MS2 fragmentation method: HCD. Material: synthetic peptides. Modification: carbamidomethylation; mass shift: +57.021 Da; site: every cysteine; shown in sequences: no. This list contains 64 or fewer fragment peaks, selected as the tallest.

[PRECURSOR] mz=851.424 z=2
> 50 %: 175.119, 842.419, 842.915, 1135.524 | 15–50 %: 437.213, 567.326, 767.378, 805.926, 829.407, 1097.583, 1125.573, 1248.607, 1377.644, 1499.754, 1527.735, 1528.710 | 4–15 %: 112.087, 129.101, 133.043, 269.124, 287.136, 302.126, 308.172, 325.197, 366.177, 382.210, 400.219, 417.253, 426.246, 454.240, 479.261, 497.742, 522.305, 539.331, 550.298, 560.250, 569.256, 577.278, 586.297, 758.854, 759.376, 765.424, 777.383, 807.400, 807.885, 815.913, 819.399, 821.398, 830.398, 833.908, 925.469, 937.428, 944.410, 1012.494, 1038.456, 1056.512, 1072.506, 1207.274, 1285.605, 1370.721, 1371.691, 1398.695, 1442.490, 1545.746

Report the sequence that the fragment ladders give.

Precursor m/z = 851.424, charge = 2+, neutral mass = 1700.833 Da.

y ions read from the C-terminal end; the starting point is water plus a proton (19.018):
y1 175.119: +156.101 = R
y3 417.253: +242.134 = a gap that could be E + L/I, or K + N
y4 577.278: +160.025 = C(+57.02)
y6 777.383: +200.105 = a gap that could be L/I + S, or T + V
y7 937.428: +160.045 = C(+57.02)
y8 1038.456: +101.028 = T
y9 1135.524: +97.068 = P
y10 1248.607: +113.083 = L/I
y11 1377.644: +129.037 = E
Subtracting the last y ion from MH+: 324.20 = an unresolved gap

b ions, from the N-terminus, starting at a proton (1.007):
b(n) 325.197: +324.190 = an unresolved gap
b(n) 454.240: +129.043 = E
b(n) 567.326: +113.086 = L/I
b(n) 765.424: +198.098 = a gap that could be P + T
b(n) 925.469: +160.045 = C(+57.02)
b(n) 1012.494: +87.025 = S
b(n) 1125.573: +113.079 = L/I
b(n) 1285.605: +160.032 = C(+57.02)
b(n) 1398.695: +113.090 = L/I
b(n) 1527.735: +129.040 = E
Delta (MH+ - H2O - last b): 156.10 = R

That gives [324.190]ELPTCSLCLER; these steps do not settle the rest. L is written for L/I.

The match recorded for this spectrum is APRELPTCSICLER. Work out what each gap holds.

324.190: APR, 324.191 by calculation
Its calculated mass is 1700.834 Da, and the precursor gives 1700.833.

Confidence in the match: 99%
Marked peaks: imm(R-17) 112.087, imm(C(cam)) 133.043, y1 175.119, y2-17 287.136, b3-17 308.172, b3 325.197, y3-17 400.219, y3 417.253, a4 426.246, b4-17 437.213, b4 454.240, b9-18^2 497.742, a5 539.331, b5-17 550.298, y4-17 560.250, b5 567.326, y4 577.278, y12-17^2 758.854, y6-18 759.376, b7 765.424, y12^2 767.378, y6 777.383, y13-17^2 807.400, y13^2 815.913, parent-18^2 842.419, parent-17^2 842.915, b8 925.469, y7 937.428, b9 1012.494, y8 1038.456, a10 1097.583, b10 1125.573, y9 1135.524, y10 1248.607, b11 1285.605, y11 1377.644, b12 1398.695, b13 1527.735